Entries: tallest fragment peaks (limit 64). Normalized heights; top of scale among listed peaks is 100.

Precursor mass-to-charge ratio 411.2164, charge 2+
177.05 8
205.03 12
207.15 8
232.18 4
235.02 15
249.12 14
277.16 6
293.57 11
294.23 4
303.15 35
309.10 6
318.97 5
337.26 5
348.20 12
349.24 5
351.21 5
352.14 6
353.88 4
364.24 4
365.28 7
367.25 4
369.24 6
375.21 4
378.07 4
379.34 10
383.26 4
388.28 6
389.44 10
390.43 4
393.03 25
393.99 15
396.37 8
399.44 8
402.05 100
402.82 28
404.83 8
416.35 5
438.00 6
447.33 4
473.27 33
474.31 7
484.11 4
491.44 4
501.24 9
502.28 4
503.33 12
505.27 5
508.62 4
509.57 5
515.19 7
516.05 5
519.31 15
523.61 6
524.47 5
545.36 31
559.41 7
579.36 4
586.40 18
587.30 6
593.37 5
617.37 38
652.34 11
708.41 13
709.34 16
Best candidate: GFNSLGAR
Match probability: 95%
Elemental formula: C35H56N12O11 | Precursor error: -1.1 ppm | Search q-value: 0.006 | Observed mass: 820.418 Da
Assignments: 402.05 p-H2O++, 617.37 y(6), 303.15 y(3), 519.31 b(5), 503.33 y(5), 205.03 b(2), 501.24 b(5)-H2O, 177.05 a(2), 388.28 b(4)-H2O, 416.35 y(4)

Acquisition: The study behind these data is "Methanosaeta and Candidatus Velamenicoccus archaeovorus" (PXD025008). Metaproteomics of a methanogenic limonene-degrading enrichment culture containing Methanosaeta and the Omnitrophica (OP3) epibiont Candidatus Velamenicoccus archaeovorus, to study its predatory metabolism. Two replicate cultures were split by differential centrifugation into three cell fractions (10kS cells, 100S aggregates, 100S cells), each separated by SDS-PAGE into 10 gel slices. Recorded for this sample: run type: fraction series; organism: Methanosaeta and Candidatus Velamenicoccus archaeovorus (enrichment culture); material: cells; medium: methanogenic medium with limonene as carbon source; fraction: gel slice 02. Proteolysis: trypsin. Instrument: LTQ Orbitrap Velos (fragmentation by CID). Fragment m/z values are accurate only to about 0.5.